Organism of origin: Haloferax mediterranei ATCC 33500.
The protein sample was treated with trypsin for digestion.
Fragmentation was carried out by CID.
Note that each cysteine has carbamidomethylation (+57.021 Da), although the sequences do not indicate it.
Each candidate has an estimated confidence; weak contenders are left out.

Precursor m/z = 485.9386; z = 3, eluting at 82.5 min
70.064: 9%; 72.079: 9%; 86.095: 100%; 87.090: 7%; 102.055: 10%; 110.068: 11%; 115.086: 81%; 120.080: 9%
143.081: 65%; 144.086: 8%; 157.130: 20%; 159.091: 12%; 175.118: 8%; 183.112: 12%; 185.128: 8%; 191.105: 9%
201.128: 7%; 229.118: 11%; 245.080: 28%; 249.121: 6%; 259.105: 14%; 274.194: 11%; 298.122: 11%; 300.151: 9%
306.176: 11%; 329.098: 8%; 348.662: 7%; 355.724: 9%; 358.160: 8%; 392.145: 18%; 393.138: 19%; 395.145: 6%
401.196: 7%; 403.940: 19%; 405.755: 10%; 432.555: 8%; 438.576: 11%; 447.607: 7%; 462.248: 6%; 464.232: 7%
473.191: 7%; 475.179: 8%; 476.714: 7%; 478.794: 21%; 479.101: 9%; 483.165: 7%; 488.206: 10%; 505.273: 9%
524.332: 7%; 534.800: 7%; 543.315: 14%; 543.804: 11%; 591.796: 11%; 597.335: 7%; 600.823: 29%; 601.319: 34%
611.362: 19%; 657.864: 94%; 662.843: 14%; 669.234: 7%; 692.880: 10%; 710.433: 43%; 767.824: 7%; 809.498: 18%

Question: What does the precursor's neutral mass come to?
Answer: 1454.794 Da, where the mass equals 3 times (m/z − 1.00728).

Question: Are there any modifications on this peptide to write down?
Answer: No reportable modification.

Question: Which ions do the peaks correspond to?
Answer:
* 175.118 = y1 +R
* 524.332 = y4 +HLV
* 611.362 = y5 +S
* 710.433 = y6 +V
* 355.724 = y6(2+)
* 809.498 = y7 +V
* 478.794 = y8(2+) +F
* 543.315 = y9(2+) +E
* 600.823 = y10(2+) +D
* 438.576 = y11(3+) +L
* 692.880 = y12(2+) +A
* 143.081 = b2 +AA
* 534.800 = y9-NH3(2+)
* 115.086 = a2
* 185.128 = int AL
* 229.118 = int LD
* 245.080 = int DE
* 358.160 = int LDE
* 392.145 = int DEF
* 72.079 = immonium V
* 86.095 = immonium L/I
* 102.055 = immonium E
* 110.068 = immonium H
* 120.080 = immonium F
* 144.086 = b2 iso1

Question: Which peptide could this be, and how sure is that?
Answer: AALDEFVVSHLVR
Confidence: 0.99